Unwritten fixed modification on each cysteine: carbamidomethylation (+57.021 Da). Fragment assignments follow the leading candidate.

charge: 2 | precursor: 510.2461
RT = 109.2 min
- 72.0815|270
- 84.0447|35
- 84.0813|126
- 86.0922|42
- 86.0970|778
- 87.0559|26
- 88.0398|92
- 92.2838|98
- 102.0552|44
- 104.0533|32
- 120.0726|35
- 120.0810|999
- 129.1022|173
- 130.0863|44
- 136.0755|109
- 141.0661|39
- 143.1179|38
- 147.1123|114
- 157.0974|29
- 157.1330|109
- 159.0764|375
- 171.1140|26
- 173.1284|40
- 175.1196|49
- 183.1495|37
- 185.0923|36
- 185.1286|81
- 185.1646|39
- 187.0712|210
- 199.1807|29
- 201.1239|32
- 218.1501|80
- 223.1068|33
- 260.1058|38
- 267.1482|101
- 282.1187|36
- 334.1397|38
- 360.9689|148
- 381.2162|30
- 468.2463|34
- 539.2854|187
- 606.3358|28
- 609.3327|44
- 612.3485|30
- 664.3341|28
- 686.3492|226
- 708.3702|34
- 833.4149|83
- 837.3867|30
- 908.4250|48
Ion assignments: imm. K-NH3 at 84.0813 | a1 at 88.0398 | imm. F at 120.0810 | y1-H2O at 129.1022 | y1-NH3 at 130.0863 | imm. Y at 136.0755 | y1 at 147.1123 | a2 at 159.0764 | b2 at 187.0712 | y2-NH3 at 201.1239 | y2 at 218.1501 | b3 at 334.1397 | y3 at 381.2162 | y4 at 468.2463 | y5 at 539.2854 | y6 at 686.3492 | y7 at 833.4149
Interpretation: DAFFASYAK
Posterior probability: 0.99
Alternative assignments: none close
Modifications: none
Calculated mass: 1018.4760 Da
Cleavages seen: 7 of 8
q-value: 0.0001
Protein match: Ascorbate peroxidase (ApxS, B8C590)
Observed mass: 1018.478 Da
Order taken from the database: D1-A2

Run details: Sample conditions: organism: Thalassiosira pseudonana; strain: CCMP1335; material: whole cells; treatment: zinc added (no cobalt); time: log phase; medium: EDTA-buffered trace metal seawater medium. Protease for the digest: trypsin. Tandem mass spectra were obtained on Q Exactive.